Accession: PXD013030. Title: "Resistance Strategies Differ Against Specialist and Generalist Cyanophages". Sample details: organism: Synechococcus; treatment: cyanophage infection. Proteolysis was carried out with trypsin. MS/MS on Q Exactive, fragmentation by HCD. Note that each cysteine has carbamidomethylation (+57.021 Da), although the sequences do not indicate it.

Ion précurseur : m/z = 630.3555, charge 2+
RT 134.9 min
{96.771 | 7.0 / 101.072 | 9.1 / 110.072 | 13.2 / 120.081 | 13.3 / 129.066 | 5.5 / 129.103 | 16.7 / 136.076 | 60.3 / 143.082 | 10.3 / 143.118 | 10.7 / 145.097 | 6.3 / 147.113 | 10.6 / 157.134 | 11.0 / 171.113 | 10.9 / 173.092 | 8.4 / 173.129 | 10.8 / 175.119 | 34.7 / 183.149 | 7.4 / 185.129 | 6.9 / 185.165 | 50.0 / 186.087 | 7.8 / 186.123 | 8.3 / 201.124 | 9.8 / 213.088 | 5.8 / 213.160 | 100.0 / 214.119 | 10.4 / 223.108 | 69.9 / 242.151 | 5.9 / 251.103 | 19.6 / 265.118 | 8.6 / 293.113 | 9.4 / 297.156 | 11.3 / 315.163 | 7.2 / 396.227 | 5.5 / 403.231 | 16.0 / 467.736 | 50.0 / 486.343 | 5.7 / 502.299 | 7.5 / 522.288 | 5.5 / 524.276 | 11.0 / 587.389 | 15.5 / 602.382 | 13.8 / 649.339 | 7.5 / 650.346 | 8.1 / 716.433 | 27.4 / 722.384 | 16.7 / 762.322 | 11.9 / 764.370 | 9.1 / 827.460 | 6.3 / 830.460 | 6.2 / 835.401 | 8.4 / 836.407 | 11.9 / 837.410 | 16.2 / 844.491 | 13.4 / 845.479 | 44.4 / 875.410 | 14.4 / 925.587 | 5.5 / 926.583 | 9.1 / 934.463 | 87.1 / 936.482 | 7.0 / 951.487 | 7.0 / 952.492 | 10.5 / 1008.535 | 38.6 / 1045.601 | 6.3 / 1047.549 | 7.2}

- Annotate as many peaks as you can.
  147.113 → y1
403.231 → y4
502.299 → y5
722.384 → y7
837.410 → y8
934.463 → y9
467.736 → y9++
1047.549 → y10
524.276 → y10++
213.160 → b2
129.103 → y1-H2O
186.123 → y2-H2O
315.163 → y3-NH3
185.165 → a2
143.118 → int. VA-CO
171.113 → int. VA
186.087 → int. QG
213.088 → int. PD
101.072 → immonium Q
136.076 → immonium Y

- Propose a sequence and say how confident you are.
  VLIPDGYVAQGK
P(correct): 99%

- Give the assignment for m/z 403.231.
  The identity of the m/z 403.231 peak is y4: the last 4 residues (AQGK), charge 1+.

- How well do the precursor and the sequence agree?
  Error in ppm: +3.4 (calculated m/z 630.3533).

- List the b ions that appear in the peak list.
  b2.

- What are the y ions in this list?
  y1, y4, y5, y7, y8, y9 and y10.